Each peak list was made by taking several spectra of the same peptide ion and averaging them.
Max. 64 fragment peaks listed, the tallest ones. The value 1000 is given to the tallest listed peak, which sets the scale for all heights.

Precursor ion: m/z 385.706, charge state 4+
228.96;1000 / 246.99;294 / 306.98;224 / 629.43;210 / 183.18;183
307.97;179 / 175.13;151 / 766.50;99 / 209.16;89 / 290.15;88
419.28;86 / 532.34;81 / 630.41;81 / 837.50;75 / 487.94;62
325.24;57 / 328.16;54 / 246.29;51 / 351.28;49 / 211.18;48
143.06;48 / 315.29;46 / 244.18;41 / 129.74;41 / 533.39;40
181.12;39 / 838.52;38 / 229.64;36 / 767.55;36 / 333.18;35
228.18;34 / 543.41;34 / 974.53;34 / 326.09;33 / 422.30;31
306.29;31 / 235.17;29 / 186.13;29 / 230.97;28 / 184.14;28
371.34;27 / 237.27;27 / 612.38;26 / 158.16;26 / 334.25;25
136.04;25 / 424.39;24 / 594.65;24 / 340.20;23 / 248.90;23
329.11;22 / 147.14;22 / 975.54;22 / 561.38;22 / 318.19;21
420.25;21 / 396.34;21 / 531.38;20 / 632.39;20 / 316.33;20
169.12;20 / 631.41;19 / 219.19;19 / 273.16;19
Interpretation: AAPINVHAHPLEDR
How sure: 99%
Elemental formula: C67H106N22O20; Monoisotopic mass: 1538.7954 Da; Explained intensity: 27%; Cleavages seen: 9 of 13; Stretches of unproven order: P3-V6
Fragment matches: 175.13 y1, 290.15 y2, 419.28 y3, 532.34 y4, 629.43 y5, 766.50 y6, 837.50 y7, 974.53 y8, 487.94 y8++, 143.06 b2, 561.38 b11++, 158.16 y1-NH3, 612.38 y5-NH3, 420.25 y3 13C, 630.41 y5 13C, 767.55 y6 13C, 838.52 y7 13C, 975.54 y8 13C

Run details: The sample originates from Zea mays. These are HCD spectra. Fragment masses are of low resolution, good to about 0.5 m/z.